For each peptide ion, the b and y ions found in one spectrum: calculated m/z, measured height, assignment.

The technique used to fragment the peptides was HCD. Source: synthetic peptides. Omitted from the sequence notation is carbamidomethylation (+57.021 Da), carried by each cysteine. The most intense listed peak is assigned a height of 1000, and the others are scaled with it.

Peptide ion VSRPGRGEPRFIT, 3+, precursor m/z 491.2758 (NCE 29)
* 819.436;77 [y7]
* 633.372;487 [y5]
* 565.309;549 [y10^2+]
* 546.805;42 [b10^2+]
* 516.783;28 [y9^2+]
* 420.228;1000 [b8^2+]
* 355.706;57 [b7^2+]
* 343.209;123 [b3]
* 327.196;238 [b6^2+]
* 317.190;18 [y5^2+]
* 187.108;53 [b2]
* 120.066;239 [y1]

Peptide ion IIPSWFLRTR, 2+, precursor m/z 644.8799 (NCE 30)
* 1114.641;9 [b9]
* 1062.584;180 [y8]
* 965.532;10 [y7]
* 692.420;19 [y5]
* 588.338;71 [y9^2+]
* 531.796;1000 [y8^2+]
* 483.269;7 [y7^2+]
* 439.753;7 [y6^2+]
* 276.167;9 [y2]
* 227.175;60 [b2]
* 175.119;48 [y1]

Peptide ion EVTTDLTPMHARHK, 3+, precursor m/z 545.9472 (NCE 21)
* 876.462;18 [y7]
* 753.896;11 [y13^2+]
* 704.362;1000 [y12^2+]
* 653.838;632 [y11^2+]
* 603.314;556 [y10^2+]
* 545.801;835 [y9^2+]
* 489.259;222 [y8^2+]
* 438.735;163 [y7^2+]
* 431.214;10 [b4]
* 330.166;35 [b3]
* 324.688;6 [y5^2+]
* 229.118;181 [b2]
* 147.113;11 [y1]

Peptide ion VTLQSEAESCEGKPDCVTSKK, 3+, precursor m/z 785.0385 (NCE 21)
* 1127.520;114 [y20^2+]
* 1076.996;616 [y19^2+]
* 1020.454;501 [y18^2+]
* 956.425;1000 [y17^2+]
* 934.466;78 [y8]
* 912.909;309 [y16^2+]
* 848.387;264 [y15^2+]
* 812.869;126 [y14^2+]
* 748.348;117 [y13^2+]
* 442.266;158 [b4]
* 201.123;273 [b2]

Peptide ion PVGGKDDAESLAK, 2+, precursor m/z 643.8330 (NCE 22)
* 1140.553;216 [b12]
* 1090.537;684 [y11]
* 1069.516;142 [b11]
* 1033.516;82 [y10]
* 869.400;171 [b9]
* 848.400;217 [y8]
* 733.373;90 [y7]
* 669.320;98 [b7]
* 618.346;130 [y6]
* 595.307;364 [y12^2+]
* 570.780;127 [b12^2+]
* 554.293;84 [b6]
* 545.772;1000 [y11^2+]
* 535.262;95 [b11^2+]
* 439.266;134 [b5]
* 418.266;198 [y4]
* 311.171;71 [b4]
* 254.150;51 [b3]
* 218.150;199 [y2]
* 197.128;215 [b2]
* 147.113;188 [y1]

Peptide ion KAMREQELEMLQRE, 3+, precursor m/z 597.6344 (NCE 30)
* 1115.551;42 [b9]
* 1047.514;38 [y8]
* 986.509;34 [b8]
* 918.471;141 [y7]
* 873.425;73 [b7]
* 831.901;1000 [y13^2+]
* 822.421;41 [b13^2+]
* 805.387;391 [y6]
* 796.382;351 [y12^2+]
* 730.862;48 [y11^2+]
* 680.342;36 [b11^2+]
* 676.345;426 [y5]
* 623.800;74 [b10^2+]
* 588.290;50 [y9^2+]
* 558.279;218 [b9^2+]
* 545.304;276 [y4]
* 524.261;23 [y8^2+]
* 493.758;192 [b8^2+]
* 437.216;193 [b7^2+]
* 432.220;171 [y3]
* 372.695;27 [b6^2+]
* 338.676;34 [y5^2+]
* 304.162;62 [y2]
* 200.139;26 [b2]
* 148.060;197 [y1]

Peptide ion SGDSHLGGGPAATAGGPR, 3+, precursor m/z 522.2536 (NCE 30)
* 1108.502;25 [b13]
* 1007.454;168 [b12]
* 936.417;270 [b11]
* 768.327;678 [b9]
* 739.361;31 [y17^2+]
* 711.306;70 [b8]
* 700.374;190 [y8]
* 629.337;456 [y7]
* 597.263;84 [b6]
* 558.299;783 [y6]
* 554.755;78 [b13^2+]
* 541.291;34 [y13^2+]
* 504.231;203 [b12^2+]
* 484.179;55 [b5]
* 468.712;274 [b11^2+]
* 457.252;777 [y5]
* 433.194;299 [b10^2+]
* 399.217;94 [y9^2+]
* 386.215;1000 [y4]
* 384.667;44 [b9^2+]
* 329.193;112 [y3]
* 279.653;87 [y6^2+]
* 272.172;31 [y2]
* 260.088;27 [b3]
* 175.119;60 [y1]
* 145.061;35 [b2]